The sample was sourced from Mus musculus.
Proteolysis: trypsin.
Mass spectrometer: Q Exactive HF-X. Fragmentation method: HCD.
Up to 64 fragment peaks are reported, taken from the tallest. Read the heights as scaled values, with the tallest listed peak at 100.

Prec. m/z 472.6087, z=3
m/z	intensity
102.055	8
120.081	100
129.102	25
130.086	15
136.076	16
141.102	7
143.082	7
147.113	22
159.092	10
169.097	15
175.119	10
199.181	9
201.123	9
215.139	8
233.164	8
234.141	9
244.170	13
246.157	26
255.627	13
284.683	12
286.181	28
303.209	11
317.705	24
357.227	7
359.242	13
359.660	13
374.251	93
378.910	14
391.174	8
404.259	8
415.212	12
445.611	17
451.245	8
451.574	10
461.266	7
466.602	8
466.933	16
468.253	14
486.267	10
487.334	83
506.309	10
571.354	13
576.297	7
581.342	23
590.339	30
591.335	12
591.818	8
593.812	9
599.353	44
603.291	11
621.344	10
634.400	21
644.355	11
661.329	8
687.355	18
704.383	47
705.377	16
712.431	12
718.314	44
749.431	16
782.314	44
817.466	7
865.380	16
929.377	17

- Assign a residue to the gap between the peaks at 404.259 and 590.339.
  The step is 186.080; tryptophan (W) has residue mass 186.079 and matches it.

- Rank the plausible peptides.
  ELRSLLNWRTK
Assignment confidence: 99%

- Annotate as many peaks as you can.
  a1 102.055
y1-H2O 129.102
y1-NH3 130.086
y1 147.113
immonium W 159.092
a2 215.139
internal LRS 357.227
y3 404.259
precursor-H2O 3+ 466.602
precursor-NH3 3+ 466.933
b4-H2O 468.253
b4 486.267
a5 571.354
b5-H2O 581.342
y4 590.339
b5 599.353
y5-NH3 687.355
y5 704.383
b6 712.431
y6 817.466
Likely interfering peptide: SM(ox)RFEDFLARK (3+, m/z 472.57): y3 374.251, b3 391.174, y4 487.334, y5 634.400, y6 749.431, b6 782.314, b7 929.377